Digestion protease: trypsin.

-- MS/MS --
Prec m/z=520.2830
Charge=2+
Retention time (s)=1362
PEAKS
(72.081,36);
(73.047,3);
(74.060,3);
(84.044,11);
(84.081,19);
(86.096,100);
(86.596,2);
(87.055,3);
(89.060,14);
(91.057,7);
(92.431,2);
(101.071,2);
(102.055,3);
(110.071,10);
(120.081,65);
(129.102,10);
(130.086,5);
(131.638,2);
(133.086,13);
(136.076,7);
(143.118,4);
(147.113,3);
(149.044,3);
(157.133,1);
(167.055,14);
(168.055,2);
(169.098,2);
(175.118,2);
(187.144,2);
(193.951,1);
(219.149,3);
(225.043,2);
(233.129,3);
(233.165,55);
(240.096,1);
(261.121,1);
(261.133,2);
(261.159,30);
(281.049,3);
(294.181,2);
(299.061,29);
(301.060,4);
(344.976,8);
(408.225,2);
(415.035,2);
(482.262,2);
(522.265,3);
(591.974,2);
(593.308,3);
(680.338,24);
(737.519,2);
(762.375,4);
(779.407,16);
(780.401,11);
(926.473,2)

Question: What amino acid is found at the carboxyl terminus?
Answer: K = lysine.

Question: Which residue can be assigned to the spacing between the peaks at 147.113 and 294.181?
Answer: The interval measures 147.068 and matches phenylalanine (F), residue mass 147.068.

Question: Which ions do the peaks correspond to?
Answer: 72.081 [imm V], 84.081 [imm K-NH3], 86.096 [imm L/I], 87.055 [imm N], 120.081 [imm F], 129.102 [y1-H2O], 130.086 [y1-NH3], 147.113 [y1], 233.165 [a2], 261.159 [b2], 294.181 [y2], 408.225 [y3], 522.265 [y4], 593.308 [y5], 680.338 [y6], 762.375 [y7-NH3], 779.407 [y7], 926.473 [y8]

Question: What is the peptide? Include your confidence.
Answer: LFVSANNFK (almost certain)

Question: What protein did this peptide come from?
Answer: UDP-N-acetylglucosamine 4,6-dehydratase (inverting) (pseB, O25511, Helicobacter pylori), residues 151 to 159.

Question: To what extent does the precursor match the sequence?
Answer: m/z calculated: 520.2822. Resulting error: +1.6 ppm.

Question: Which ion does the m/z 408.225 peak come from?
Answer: m/z 408.225 is assigned as y3, that is, the last 3 residues (NFK), charge 1+.